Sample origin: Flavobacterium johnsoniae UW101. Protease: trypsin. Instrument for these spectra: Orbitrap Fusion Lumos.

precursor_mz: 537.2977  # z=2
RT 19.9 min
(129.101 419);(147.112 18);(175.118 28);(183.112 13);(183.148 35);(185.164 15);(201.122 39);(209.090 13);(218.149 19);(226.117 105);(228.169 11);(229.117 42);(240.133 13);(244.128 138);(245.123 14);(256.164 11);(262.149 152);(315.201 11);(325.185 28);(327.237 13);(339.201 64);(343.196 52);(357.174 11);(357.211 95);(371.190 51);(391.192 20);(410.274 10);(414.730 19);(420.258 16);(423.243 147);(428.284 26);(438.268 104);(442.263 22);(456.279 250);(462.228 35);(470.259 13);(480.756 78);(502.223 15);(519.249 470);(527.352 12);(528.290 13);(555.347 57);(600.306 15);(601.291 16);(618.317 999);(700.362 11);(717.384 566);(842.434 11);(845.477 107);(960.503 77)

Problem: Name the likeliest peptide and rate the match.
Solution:
1. IDKVVGAESR (confident, 99%)

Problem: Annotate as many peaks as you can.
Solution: 618.317: y6 | 717.384: y7 | 519.249: y5 | 456.279: b4 | 262.149: y2 | 423.243: y8++ | 244.128: int(DK) | 845.477: y8 | 438.268: b4-H2O | 357.211: b3 | 480.756: y9++ | 960.503: y9 | 339.201: b3-H2O | 555.347: b5 | 343.196: int(DKV) | 229.117: b2 | 201.122: a2 | 462.228: y4 | 175.118: y1 | 428.284: a4 | 442.263: int(DKVV) | 391.192: y3 | 414.730: y8-NH3++ | 601.291: y6-NH3 | 600.306: y6-H2O | 502.223: y5-NH3 | 245.123: y2-NH3 | 528.290: p-H2O++ | 327.237: int(KVV) | 527.352: a5 | 256.164: int(VVG) | 228.169: int(KV) | 357.174: int(VGAE) | 700.362: y7-NH3